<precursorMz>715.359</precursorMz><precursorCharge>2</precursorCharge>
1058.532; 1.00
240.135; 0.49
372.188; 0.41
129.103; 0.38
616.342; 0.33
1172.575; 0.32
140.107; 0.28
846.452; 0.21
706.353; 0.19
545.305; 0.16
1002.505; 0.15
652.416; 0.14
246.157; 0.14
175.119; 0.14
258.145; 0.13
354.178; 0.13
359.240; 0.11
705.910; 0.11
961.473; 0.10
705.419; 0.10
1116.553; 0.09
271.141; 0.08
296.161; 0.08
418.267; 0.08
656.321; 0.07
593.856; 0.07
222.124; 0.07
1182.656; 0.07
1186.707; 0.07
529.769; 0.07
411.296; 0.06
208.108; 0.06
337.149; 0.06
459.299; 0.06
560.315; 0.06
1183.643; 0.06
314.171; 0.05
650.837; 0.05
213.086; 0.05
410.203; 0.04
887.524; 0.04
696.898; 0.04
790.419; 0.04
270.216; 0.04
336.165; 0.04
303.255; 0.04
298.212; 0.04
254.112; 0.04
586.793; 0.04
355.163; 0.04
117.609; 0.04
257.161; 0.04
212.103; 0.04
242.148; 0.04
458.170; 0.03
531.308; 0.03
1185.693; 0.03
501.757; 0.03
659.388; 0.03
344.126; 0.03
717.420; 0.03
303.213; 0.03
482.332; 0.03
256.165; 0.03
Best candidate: EKNPDMVAGEK(prop)R
Confidence in the match: fairly high, 90%
Close rivals: none
PTMs: propionylation on K11; Molecular formula: C59H100N18O21S; Backbone bonds with an ion: 9 of 11; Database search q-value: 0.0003; Source protein: Eukaryotic translation initiation factor 2 subunit 2 (EIF2S2, P20042); Observed mass: 1428.703 Da; Order taken from the database: M6-V7, G9-E10
Assignments:
1058.532; 1.00 "y9"
240.135; 0.49 "b2-H2O"
372.188; 0.41 "b3"
129.103; 0.38 "?"
616.342; 0.33 "y5"
1172.575; 0.32 "y10"
140.107; 0.28 "?"
846.452; 0.21 "y7"
706.353; 0.19 "prec-H2O²⁺"
545.305; 0.16 "y4"
1002.505; 0.15 "?"
652.416; 0.14 "?"
246.157; 0.14 "?"
175.119; 0.14 "y1"
258.145; 0.13 "b2"
354.178; 0.13 "b3-H2O"
359.240; 0.11 "y2"
705.910; 0.11 "?"
961.473; 0.10 "y8"
705.419; 0.10 "?"
1116.553; 0.09 "?"
271.141; 0.08 "?"
296.161; 0.08 "EK(prop)-H2O internal"
418.267; 0.08 "?"
656.321; 0.07 "?"
593.856; 0.07 "?"
222.124; 0.07 "?"
1182.656; 0.07 "?"
1186.707; 0.07 "?"
529.769; 0.07 "y9²⁺"
411.296; 0.06 "?"
208.108; 0.06 "?"
337.149; 0.06 "?"
459.299; 0.06 "?"
560.315; 0.06 "?"
1183.643; 0.06 "?"
314.171; 0.05 "EK(prop) internal"
650.837; 0.05 "y11²⁺"
213.086; 0.05 "PD internal"
410.203; 0.04 "?"
887.524; 0.04 "?"
696.898; 0.04 "?"
790.419; 0.04 "?"
270.216; 0.04 "?"
336.165; 0.04 "?"
303.255; 0.04 "?"
298.212; 0.04 "?"
254.112; 0.04 "?"
586.793; 0.04 "y10²⁺"
355.163; 0.04 "b3-NH3"
117.609; 0.04 "?"
257.161; 0.04 "?"
212.103; 0.04 "NP internal"
242.148; 0.04 "?"
458.170; 0.03 "NPDM internal"
531.308; 0.03 "?"
1185.693; 0.03 "?"
501.757; 0.03 "?"
659.388; 0.03 "?"
344.126; 0.03 "PDM internal"
717.420; 0.03 "?"
303.213; 0.03 "?"
482.332; 0.03 "?"
256.165; 0.03 "?"

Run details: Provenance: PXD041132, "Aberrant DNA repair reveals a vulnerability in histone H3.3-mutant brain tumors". The biological material was derived from Homo sapiens. Experimental condition: strain: U2OS; material: cells (histone gel bands from total extract). The proteins underwent trypsin digestion. Note that the data were acquired on Q Exactive HF with HCD fragmentation.